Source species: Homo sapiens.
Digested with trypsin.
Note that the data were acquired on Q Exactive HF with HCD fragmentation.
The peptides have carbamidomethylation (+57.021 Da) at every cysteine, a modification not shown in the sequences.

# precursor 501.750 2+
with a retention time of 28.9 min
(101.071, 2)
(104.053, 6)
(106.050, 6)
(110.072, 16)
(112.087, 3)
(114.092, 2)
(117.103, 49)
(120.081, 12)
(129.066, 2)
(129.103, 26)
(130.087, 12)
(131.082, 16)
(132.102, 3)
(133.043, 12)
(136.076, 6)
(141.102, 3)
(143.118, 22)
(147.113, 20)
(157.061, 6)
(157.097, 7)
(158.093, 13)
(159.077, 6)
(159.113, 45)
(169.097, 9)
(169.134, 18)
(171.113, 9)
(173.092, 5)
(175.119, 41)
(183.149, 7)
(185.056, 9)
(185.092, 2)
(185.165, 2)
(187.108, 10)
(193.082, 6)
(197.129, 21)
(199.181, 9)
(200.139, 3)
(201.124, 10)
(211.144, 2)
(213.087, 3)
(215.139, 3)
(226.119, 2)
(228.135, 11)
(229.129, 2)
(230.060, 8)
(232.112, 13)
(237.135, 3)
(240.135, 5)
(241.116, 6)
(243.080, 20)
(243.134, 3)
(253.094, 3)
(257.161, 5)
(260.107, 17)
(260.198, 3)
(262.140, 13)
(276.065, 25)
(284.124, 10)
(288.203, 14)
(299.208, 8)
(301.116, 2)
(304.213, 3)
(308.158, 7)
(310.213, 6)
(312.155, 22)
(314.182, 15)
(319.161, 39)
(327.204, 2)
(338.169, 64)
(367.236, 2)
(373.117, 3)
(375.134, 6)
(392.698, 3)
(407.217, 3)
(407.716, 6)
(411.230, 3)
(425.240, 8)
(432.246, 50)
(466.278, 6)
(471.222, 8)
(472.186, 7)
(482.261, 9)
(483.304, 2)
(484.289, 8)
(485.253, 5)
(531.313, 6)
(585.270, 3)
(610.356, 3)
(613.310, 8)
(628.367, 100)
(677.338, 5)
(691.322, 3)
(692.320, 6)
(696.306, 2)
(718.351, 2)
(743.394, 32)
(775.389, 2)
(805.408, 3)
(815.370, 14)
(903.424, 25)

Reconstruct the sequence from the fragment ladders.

In neutral form, the 2+ precursor at m/z 501.750 has a mass of 1001.485 Da.

From the C-terminus, the y series, with water plus one proton (19.018) as its origin:
y1 147.113: +128.095 = K
y2 262.140: +115.027 = D
y3 319.161: +57.021 = G
y4 432.246: +113.085 = L/I
y5 531.313: +99.067 = V
y6 628.367: +97.054 = P
y7 743.394: +115.027 = D
y8 903.424: +160.030 = C(+57.02)
The whole peptide (MH+) lies 99.07 above the last y ion, matching V

Stepping through the b ions from the N-terminus, beginning from a proton (1.007):
b2 260.107: +259.100 = possibly C(+57.02) + V, or M + Q
b3 375.134: +115.027 = D
b4 472.186: +97.052 = P

We match the spectrum to VCDPVLGDK, calculated mass 1001.485 Da. Caveat: nothing in these steps tells L from I.

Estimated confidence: high, 99%
Ion assignments: 129.103: y_1-H2O+ | 130.087: y_1-NH3+ | 133.043: immonium C(cam) | 147.113: y_1+ | 232.112: a_2+ | 260.107: b_2+ | 262.140: y_2+ | 310.213: int(PVL) | 312.155: int(DPV) | 319.161: y_3+ | 367.236: int(PVLG) | 373.117: int(CDP) | 375.134: b_3+ | 425.240: int(DPVL) | 432.246: y_4+ | 472.186: b_4+ | 482.261: int(PVLGD) | 531.313: y_5+ | 610.356: y_6-H2O+ | 628.367: y_6+ | 743.394: y_7+ | 903.424: y_8+